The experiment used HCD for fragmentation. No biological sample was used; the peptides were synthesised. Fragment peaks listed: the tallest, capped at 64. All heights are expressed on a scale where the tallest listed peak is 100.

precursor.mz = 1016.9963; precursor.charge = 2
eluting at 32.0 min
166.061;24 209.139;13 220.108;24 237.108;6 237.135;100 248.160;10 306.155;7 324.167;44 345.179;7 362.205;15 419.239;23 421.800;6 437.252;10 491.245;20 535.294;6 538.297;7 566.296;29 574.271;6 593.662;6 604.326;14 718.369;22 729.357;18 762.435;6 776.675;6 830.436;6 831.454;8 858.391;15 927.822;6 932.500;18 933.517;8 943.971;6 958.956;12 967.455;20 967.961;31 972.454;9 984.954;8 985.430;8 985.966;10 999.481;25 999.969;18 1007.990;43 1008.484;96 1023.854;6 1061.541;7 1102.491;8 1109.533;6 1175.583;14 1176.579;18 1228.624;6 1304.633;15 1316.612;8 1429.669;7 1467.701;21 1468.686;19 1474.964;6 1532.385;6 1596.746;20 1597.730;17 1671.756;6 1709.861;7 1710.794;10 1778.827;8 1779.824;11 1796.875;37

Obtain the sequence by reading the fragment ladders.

With a charge of 2+, the precursor at m/z 1016.9963 amounts to 2031.978 Da as a neutral molecule.

Starting from water plus a proton (19.018), the y series reads from the C-terminus:
y2 248.160: +229.142 = a gap, perhaps K + T
y3 362.205: +114.045 = N
y4 491.245: +129.040 = E
y5 604.326: +113.081 = L/I
y6 718.369: +114.043 = N
y7 831.454: +113.085 = L/I
y8 932.500: +101.046 = T
y9 1061.541: +129.041 = E
y10 1175.583: +114.042 = N
y11 1304.633: +129.050 = E
y12 1467.701: +163.068 = Y
y13 1596.746: +129.045 = E
y15 1796.875: +200.129 = a gap, perhaps L/I + S, or T + V
From the last y ion up to MH+: 236.11 = a gap, perhaps H + V

We read the b series from the N-terminus, starting from a proton (1.007):
b2 237.135: +236.128 = a gap, perhaps H + V
b3 324.167: +87.032 = S
b4 437.252: +113.085 = L/I
b5 566.296: +129.044 = E
b6 729.357: +163.061 = Y
b7 858.391: +129.034 = E
b? 1429.669: +571.278 = a stretch of undetermined residues

The steps fix {236.128}SLEYENETLNLEN{229.142}, where a mass stands for residues that they leave open. Mass does not tell L from I, so L stands for either.

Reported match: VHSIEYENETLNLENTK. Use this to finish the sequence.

236.128 Da is VH, whose residues add up to 236.127.
229.142 Da is TK, whose residues add up to 229.143.
The peptide's calculated mass is 2031.975 Da.

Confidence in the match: 99%
Annotation:
mz,ion
248.160,y2
362.205,y3
491.245,y4
604.326,y5
718.369,y6
831.454,y7
932.500,y8
1061.541,y9
1175.583,y10
1304.633,y11
1467.701,y12
1596.746,y13
1796.875,y15
967.455,y16(2+)
237.135,b2
324.167,b3
437.252,b4
566.296,b5
729.357,b6
858.391,b7
972.454,b8
1429.669,b12
1671.756,b14
345.179,y3-17
1778.827,y15-18
1779.824,y15-17
958.956,y16-17(2+)
306.155,b3-18
419.239,b4-18
209.139,a2
538.297,a5
1007.990,precursor-18(2+)
1008.484,precursor-17(2+)
967.961,y16(2+) iso1
1176.579,y10 iso1